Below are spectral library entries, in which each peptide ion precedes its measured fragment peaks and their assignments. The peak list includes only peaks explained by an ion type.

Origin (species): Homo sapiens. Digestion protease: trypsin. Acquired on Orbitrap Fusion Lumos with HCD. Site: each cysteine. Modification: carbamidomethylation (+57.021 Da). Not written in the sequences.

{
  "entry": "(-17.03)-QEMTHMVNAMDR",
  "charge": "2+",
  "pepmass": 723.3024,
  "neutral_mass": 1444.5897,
  "mz": [110.071,175.119,211.119,239.115,269.107,273.119,370.155,372.124,421.188,473.171,487.222,492.225,537.746,582.236,592.220,603.268,606.268,610.231,705.336,713.276,714.297,741.272,836.378,840.341,954.383,973.437,1025.418,1074.484,1271.489],
  "abundance": [26,43,5,6,8,6,5,10,9,12,58,17,21,34,18,12,55,55,78,9,22,31,100,23,12,47,12,12,10],
  "ann": ["imm. H","y1","internal TH-CO","internal TH","internal HM","y2-NH3","internal MTH","b3","y3","b4","y8++","y4","y9++","a5","b5-H2O","y10++","y5","b5","y6","a6","p-H2O++","b6","y7","b7","b8","y8","b9","y9","b11"]
}
Chance of being right: 99%

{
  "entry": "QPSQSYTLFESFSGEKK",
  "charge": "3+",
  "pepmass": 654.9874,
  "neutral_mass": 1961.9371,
  "mz": [120.080,129.102,136.075,147.112,207.112,209.091,215.139,216.097,235.107,275.207,277.118,313.151,391.706,441.212,447.223,461.271,529.760,548.303,612.302,636.827,648.982,673.293,695.371,718.359,761.874,774.341,782.404,792.353,817.392,869.416,887.425,893.433,911.447,1034.490,1058.515,1171.598,1272.645],
  "abundance": [50,21,100,11,20,31,11,12,33,16,11,11,9,8,9,9,14,25,7,15,30,7,21,18,35,28,75,7,26,15,45,8,66,17,60,12,15],
  "ann": ["imm. F","y1-H2O","imm. Y","y1","internal SF-CO","b2-NH3","internal TL","internal SQ","internal SF","y2","internal FE","b3","y7++","b4","y8-H2O++","y4","y9++","y5","y16+++","y11++","p-H2O+++","b6-H2O","y6","y12++","y13++","b7-H2O","y7","b7","y14-NH3++","y15++","b8-H2O","y8-H2O","y8","b9-H2O","y9","y10","y11"]
}
Chance of being right: 99%

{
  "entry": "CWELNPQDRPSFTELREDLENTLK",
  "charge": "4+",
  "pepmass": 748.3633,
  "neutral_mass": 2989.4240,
  "mz": [129.102,130.086,133.043,147.112,159.091,215.139,228.134,260.197,316.129,319.122,329.106,341.145,347.117,361.244,458.149,475.287,476.159,589.244,615.837,650.009,703.286,717.414,743.860,744.110,744.361,763.388,801.402,801.736,839.096,839.431,882.111,882.445,896.455,944.136,944.471,974.509,1144.573],
  "abundance": [4,3,6,7,2,1,1,4,1,46,2,1,18,1,1,2,17,2,10,2,2,3,7,22,11,26,19,34,28,49,52,100,2,7,17,4,2],
  "ann": ["y1-H2O","y1-NH3","a1","y1","imm. W","internal TL","internal LN","y2","internal WE","a2","b2-H2O","internal PQD","b2","y3","b3-H2O","y4","b3","b4","y10++","y16+++","b5","y6","p-H2O++++","p-NH3++++","p-NH3++++ isotope","y19+++","y20+++","y20+++ isotope","y21+++","y21+++ isotope","y22+++","y22+++ isotope","y15++","y23+++","y23+++ isotope","y16++","y19++"]
}
Chance of being right: 99%

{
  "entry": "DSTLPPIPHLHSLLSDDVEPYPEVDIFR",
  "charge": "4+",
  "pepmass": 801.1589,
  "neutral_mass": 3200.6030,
  "mz": [120.080,136.075,175.118,199.107,203.065,227.102,233.128,261.123,286.103,304.113,308.196,326.171,389.202,399.187,417.197,435.271,438.234,550.299,568.292,649.366,724.388,778.408,875.461,919.967,969.497,970.003,1020.519,1025.015,1034.021,1034.523,1038.526,1135.576,1264.623,1521.830],
  "abundance": [4,7,5,3,3,9,28,14,34,16,8,3,3,12,5,9,43,6,12,16,4,9,100,11,7,10,3,3,12,22,9,47,6,3],
  "ann": ["imm. F","imm. Y","y1","internal EP-CO","b2","internal EP","internal PY-CO","internal PY","b3-H2O","b3","internal LPP","internal VEP","a4","b4-H2O","b4","y3","y7++","y4","y9++","y5","b7","y6","y7","b17++","b18++","b18++ isotope","y8-H2O","b19-H2O++","b19++","b19++ isotope","y8","y9","y10","b14"]
}
Chance of being right: 99%